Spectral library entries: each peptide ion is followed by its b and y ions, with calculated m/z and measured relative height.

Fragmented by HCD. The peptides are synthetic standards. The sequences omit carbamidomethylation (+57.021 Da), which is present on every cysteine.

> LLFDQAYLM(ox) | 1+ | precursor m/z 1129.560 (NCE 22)
{166.053, 30} y1
{227.175, 20} b2
{279.137, 80} y2
{374.244, 10} b3
{442.201, 160} y3
{489.271, 50} b4
{513.238, 200} y4
{617.329, 170} b5
{641.296, 150} y5
{688.366, 659} b6
{756.323, 110} y6
{851.430, 999} b7
{903.392, 170} y7
{964.514, 779} b8
{1016.476, 10} y8

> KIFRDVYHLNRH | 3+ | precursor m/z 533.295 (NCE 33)
{156.077, 999} y1
{242.186, 30} b2
{270.156, 230} y4^2
{312.178, 40} y2
{330.695, 100} b5^2
{338.686, 440} y5^2
{380.229, 40} b6^2
{420.217, 80} y6^2
{426.221, 380} y3
{461.761, 50} b7^2
{469.751, 100} y7^2
{530.290, 310} b8^2
{539.305, 889} y4
{545.356, 20} b4
{586.832, 40} b9^2
{605.315, 30} y9^2
{643.854, 20} b10^2
{660.383, 160} b5
{676.364, 270} y5
{678.850, 330} y10^2
{721.904, 50} b11^2
{735.392, 370} y11^2
{759.451, 70} b6
{839.427, 50} y6
{922.515, 160} b7
{938.495, 30} y7
{1053.522, 10} y8
{1059.573, 20} b8

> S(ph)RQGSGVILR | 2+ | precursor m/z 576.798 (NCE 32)
{175.119, 599} y1
{288.203, 70} y2
{324.107, 30} b2
{401.287, 70} y3
{415.248, 30} y8^2
{493.299, 999} y9^2
{500.355, 20} y4
{557.377, 80} y5
{644.409, 70} y6
{701.430, 350} y7
{752.309, 50} b7
{829.489, 450} y8
{865.393, 30} b8
{978.477, 30} b9

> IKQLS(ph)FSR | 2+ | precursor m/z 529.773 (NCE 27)
{175.119, 959} y1
{242.186, 999} b2
{262.151, 160} y2
{370.245, 500} b3
{409.219, 280} y3
{473.231, 959} y7^2
{576.218, 240} y4
{817.360, 250} y6

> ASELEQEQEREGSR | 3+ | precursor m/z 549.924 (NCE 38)
{159.076, 160} b2
{175.119, 110} y1
{262.151, 20} y2
{288.119, 90} b3
{302.662, 80} y5^2
{319.172, 160} y3
{367.183, 40} y6^2
{401.203, 10} b4
{431.212, 190} y7^2
{448.215, 90} y4
{495.734, 210} y8^2
{530.246, 20} b5
{559.763, 559} y9^2
{604.316, 40} y5
{624.284, 959} y10^2
{680.826, 999} y11^2
{745.348, 470} y12^2
{788.864, 250} y13^2

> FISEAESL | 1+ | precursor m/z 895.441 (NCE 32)
{132.102, 159} y1
{219.134, 500} y2
{261.160, 999} b2
{348.192, 454} b3
{419.214, 91} y4
{477.234, 250} b4
{548.271, 318} b5
{635.288, 68} y6
{677.314, 182} b6
{764.346, 45} b7